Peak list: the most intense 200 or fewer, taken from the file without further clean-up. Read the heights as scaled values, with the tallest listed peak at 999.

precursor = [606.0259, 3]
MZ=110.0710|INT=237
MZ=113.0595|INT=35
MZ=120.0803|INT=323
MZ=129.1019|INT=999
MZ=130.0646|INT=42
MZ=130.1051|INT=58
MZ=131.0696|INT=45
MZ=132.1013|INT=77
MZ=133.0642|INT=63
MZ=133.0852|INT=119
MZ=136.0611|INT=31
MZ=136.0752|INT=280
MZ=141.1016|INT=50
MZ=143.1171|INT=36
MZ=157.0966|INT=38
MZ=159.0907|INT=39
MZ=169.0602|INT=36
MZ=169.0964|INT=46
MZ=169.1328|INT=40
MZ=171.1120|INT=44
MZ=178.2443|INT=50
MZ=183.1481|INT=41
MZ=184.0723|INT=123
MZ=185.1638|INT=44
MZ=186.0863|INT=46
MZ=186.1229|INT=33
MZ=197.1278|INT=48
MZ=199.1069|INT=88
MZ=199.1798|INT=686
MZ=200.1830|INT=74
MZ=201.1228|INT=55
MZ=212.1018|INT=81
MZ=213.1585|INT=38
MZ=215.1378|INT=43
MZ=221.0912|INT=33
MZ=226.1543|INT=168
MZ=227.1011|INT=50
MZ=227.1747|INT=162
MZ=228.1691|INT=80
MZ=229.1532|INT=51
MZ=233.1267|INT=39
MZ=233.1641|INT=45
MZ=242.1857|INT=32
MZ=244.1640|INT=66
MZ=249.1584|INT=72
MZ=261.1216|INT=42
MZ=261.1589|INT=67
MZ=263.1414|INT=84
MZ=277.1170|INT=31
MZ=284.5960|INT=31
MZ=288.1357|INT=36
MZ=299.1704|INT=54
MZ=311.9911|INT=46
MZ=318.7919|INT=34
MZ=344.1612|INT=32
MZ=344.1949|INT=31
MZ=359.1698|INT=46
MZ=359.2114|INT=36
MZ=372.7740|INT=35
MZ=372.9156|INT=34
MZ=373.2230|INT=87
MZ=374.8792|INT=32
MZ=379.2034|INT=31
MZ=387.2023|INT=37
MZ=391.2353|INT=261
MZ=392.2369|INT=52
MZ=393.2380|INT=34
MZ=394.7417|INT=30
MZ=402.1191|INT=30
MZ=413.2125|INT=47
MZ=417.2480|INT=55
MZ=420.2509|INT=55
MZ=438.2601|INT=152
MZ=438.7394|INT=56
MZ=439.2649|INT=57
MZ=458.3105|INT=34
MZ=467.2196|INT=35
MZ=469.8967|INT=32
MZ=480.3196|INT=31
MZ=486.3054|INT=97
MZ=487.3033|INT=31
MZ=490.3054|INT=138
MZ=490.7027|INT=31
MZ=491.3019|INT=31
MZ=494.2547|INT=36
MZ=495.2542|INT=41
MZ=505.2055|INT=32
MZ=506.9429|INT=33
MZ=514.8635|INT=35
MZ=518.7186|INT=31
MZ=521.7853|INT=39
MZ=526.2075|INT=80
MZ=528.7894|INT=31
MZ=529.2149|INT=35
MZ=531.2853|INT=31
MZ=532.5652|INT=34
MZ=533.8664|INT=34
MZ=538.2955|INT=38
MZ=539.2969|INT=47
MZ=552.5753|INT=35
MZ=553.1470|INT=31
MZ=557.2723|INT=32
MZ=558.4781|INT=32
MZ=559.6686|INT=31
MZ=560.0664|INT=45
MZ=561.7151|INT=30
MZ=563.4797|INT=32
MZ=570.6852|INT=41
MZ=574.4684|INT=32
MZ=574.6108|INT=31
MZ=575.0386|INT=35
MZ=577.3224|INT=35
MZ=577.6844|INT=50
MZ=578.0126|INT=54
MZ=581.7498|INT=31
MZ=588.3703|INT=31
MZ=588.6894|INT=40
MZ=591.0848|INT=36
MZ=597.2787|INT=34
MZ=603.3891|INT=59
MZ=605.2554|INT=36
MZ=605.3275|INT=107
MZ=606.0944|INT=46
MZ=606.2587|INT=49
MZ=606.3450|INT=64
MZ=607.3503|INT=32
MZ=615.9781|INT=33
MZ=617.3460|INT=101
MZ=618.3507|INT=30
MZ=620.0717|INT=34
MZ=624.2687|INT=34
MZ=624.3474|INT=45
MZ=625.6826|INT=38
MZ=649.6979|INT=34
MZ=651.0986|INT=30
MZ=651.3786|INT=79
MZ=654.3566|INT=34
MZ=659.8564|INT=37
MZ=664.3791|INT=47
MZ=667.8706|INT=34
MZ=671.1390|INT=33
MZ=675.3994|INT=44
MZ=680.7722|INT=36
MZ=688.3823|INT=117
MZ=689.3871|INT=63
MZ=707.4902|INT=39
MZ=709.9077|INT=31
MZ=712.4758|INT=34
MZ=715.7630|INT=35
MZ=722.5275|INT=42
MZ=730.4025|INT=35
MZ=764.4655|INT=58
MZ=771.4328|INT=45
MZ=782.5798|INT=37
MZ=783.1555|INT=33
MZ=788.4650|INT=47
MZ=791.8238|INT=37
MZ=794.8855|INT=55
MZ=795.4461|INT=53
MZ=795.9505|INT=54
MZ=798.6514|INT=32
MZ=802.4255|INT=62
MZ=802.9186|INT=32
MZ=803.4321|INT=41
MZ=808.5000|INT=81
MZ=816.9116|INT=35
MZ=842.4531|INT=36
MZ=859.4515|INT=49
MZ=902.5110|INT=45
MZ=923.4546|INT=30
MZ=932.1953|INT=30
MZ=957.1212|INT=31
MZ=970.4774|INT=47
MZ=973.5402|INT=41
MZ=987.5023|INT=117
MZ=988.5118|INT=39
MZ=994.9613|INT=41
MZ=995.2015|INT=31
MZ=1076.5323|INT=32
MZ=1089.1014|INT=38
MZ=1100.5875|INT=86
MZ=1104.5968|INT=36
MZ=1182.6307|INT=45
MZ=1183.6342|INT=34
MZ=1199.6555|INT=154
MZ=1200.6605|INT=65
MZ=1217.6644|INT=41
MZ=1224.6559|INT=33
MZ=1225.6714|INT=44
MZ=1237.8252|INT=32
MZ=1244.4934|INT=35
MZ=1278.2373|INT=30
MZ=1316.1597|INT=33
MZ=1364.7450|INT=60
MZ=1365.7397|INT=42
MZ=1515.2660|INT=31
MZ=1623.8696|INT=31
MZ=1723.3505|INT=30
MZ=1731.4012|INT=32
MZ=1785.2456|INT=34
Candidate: LIPKFLMANGQLVKML (high, 99%)
Chemical formula: C85H146N20O19S2
Precursor mass error: +2.4 ppm
Intensity explained: 26%
Bond coverage: 12 of 15
Measured neutral mass: 1815.056 Da
Explained peaks: 132.1013 = y1, 263.1414 = y2, 391.2353 = y3, 490.3054 = y4, 603.3891 = y5, 788.4650 = y7, 394.7417 = y7²⁺, 902.5110 = y8, 973.5402 = y9, 1104.5968 = y10, 1217.6644 = y11, 1364.7450 = y12, 795.4461 = y14²⁺, 227.1747 = b2, 712.4758 = b6, 373.2230 = y3-H2O, 771.4328 = y7-NH3, 199.1798 = a2, 299.1704 = GQL internal, 359.2114 = VKM internal, 413.2125 = NGQL internal, 486.3054 = IPKF internal, 617.3460 = PKFLM internal, 688.3823 = PKFLMA internal, 120.0803 = imm(F), 200.1830 = a2 iso1, 392.2369 = y3 iso1, 618.3507 = PKFLM internal iso1, 689.3871 = PKFLMA internal iso1, 795.9505 = y14²⁺ iso1, 1365.7397 = y12 iso1

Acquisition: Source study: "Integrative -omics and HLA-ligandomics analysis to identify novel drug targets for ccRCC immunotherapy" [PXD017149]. Species: Homo sapiens. Recorded for this sample: material: tumor tissue; clinical group: clear cell renal cell carcinoma; extract: HLA class II peptides (Tü39 and L243 immunoprecipitation). Measurement was carried out with no protease digestion. Mass spectrometer: LTQ Orbitrap. Fragmentation method: HCD.